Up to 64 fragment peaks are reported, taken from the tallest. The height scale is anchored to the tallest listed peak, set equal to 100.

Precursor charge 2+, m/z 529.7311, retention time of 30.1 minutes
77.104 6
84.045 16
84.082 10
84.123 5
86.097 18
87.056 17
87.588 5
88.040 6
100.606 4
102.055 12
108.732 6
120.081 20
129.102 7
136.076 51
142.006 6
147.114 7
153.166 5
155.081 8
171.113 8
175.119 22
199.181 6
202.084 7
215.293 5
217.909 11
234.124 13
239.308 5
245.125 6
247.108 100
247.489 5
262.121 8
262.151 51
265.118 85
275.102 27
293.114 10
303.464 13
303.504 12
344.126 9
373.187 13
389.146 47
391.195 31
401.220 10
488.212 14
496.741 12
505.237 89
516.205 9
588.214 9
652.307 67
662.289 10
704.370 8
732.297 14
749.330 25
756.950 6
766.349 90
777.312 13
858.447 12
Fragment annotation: 175.119 is y1 +R, 262.151 is y2 +S, 391.195 is y3 +E, 505.237 is y4 +N, 652.307 is y5 +F, 766.349 is y6 +N, 293.114 is b2 +EY, 245.125 is y2-NH3, 373.187 is y3-H2O, 488.212 is y4-NH3, 275.102 is b2-H2O, 389.146 is b3-H2O, 102.055 is a1, 265.118 is a2, 234.124 is internal NF-CO, 262.121 is internal NF, 84.045 is immonium E-H2O, 87.056 is immonium N, 120.081 is immonium F, 136.076 is immonium Y
First choice: EYNFNESR
How sure: 0.99
Runners-up: -
Elemental formula: C45H63N13O17; Monoisotopic mass: 1057.4465 Da; Matched intensity: 63%; Cleavages seen: 6 of 7; Observed mass: 1057.448 Da; Residues whose order the peaks leave open: E1-Y2

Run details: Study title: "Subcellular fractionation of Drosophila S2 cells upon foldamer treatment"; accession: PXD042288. The analysed material came from Drosophila melanogaster. The sample: material: cultured cells; medium: Schneider's Drosophila medium; time: 48 h. Proteins were proteolysed with trypsin. The peptide ions were fragmented by HCD; the mass spectrometer was Q Exactive HF.